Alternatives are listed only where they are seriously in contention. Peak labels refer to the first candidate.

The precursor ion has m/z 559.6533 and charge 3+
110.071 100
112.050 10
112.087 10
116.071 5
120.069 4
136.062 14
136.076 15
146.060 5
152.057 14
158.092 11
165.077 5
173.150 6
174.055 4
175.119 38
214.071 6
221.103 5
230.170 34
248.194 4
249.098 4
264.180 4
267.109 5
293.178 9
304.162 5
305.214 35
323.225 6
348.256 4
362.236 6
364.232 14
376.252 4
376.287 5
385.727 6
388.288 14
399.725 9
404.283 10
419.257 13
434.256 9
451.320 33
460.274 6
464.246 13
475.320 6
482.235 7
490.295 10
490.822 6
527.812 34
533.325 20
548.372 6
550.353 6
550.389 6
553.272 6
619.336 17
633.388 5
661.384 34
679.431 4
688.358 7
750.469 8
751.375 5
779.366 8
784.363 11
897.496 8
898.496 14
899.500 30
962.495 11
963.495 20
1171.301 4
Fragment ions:
imm(H): 110.07
whole tag: 305.21
a1: 376.29
b4 2+: 399.73
b1: 404.28
y1: 451.32
b5 2+: 464.25
b2: 533.33
y2: 550.39
a3: 633.39
b3: 661.38
y3: 679.43
y4: 750.47
Sequences that fit:
* (+304.21)-VEQHEAEVK(+304.21) - high, 99%
Modified residues: a TMTpro tag on the N-terminus and a TMTpro tag on K9; Molecular formula: C61[13C]14H123N15[15N]4O23; Calculated mass: 1675.9390 Da; Matched intensity: 35%; Bonds covered: 8 of 8; Organism: Homo sapiens; Precursor neutral mass: 1675.938 Da; Residues whose order the peaks leave open: none

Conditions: organism=Homo sapiens. Enzyme used for proteolysis: trypsin. Fragment spectra were generated by HCD and measured on Orbitrap Exploris 480.